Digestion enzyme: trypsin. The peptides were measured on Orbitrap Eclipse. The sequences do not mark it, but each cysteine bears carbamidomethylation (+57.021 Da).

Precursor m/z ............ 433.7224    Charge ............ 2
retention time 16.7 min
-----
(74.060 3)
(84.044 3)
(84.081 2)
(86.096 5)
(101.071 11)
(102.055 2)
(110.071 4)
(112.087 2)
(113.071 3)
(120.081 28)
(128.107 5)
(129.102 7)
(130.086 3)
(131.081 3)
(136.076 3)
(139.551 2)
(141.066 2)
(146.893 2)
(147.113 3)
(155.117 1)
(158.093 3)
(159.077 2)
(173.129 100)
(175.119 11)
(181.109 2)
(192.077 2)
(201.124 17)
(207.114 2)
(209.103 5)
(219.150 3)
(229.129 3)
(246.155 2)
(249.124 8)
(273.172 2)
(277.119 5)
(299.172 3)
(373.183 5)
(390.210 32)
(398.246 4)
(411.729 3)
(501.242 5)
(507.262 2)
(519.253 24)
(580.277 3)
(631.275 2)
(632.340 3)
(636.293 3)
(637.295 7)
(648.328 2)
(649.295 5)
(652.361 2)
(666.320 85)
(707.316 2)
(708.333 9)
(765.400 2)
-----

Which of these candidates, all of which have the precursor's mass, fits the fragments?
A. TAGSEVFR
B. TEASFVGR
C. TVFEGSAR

Candidate C. Looking at matched b and y ions, we get 2 for A, 2 for B and 6 for C.

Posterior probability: 99%
Fragment assignments: {"y1": 175.119, "y2": 246.155, "y4": 390.210, "y5": 519.253, "y6": 666.320, "b2": 201.124, "y1-NH3": 158.093, "y2-NH3": 229.129, "y4-NH3": 373.183, "y5-H2O": 501.242, "y6-NH3": 649.295, "a1": 74.060, "a2": 173.129, "internal SA-CO": 131.081, "internal SA-H2O": 141.066, "internal SA": 159.077, "internal FE-CO": 249.124, "internal FE": 277.119, "imm(E-H2O)": 84.044, "imm(E)": 102.055, "imm(R-NH3)": 112.087, "imm(F)": 120.081}